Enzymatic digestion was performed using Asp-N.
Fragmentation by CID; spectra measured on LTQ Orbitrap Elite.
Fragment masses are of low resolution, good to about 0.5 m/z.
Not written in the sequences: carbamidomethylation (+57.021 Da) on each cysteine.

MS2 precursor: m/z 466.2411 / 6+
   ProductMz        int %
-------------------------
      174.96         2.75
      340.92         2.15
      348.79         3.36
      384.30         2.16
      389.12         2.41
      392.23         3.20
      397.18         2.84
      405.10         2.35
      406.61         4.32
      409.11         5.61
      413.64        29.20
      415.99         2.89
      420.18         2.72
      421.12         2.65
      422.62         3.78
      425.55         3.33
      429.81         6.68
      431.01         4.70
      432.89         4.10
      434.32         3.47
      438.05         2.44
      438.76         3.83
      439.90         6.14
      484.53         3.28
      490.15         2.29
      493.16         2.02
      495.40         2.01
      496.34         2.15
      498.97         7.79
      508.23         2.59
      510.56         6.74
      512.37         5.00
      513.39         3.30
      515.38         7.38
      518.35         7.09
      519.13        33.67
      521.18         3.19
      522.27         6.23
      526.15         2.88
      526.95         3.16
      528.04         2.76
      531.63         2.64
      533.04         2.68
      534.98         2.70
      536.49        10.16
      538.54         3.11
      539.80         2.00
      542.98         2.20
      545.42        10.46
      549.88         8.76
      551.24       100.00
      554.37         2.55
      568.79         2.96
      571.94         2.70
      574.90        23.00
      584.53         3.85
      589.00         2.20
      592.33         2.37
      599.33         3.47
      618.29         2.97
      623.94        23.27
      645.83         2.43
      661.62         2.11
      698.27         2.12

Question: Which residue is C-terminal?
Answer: R, that is, arginine.

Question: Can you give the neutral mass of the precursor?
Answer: The value is 2791.403 Da, the product of (m/z − 1.00728) and 6.

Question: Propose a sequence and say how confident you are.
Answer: DSTHEKLIFAPSRYQYEKSSLHR - almost certain

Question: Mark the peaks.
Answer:
m/z 512.37: y4
m/z 536.49: b9²⁺
m/z 551.24: y13³⁺
m/z 599.33: y5
m/z 623.94: y15³⁺
m/z 698.27: b6

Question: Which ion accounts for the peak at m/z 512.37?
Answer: m/z 512.37 is labelled y4, which refers to the last 4 residues (SLHR), charge 1+.

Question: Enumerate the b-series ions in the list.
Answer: b6 and b9.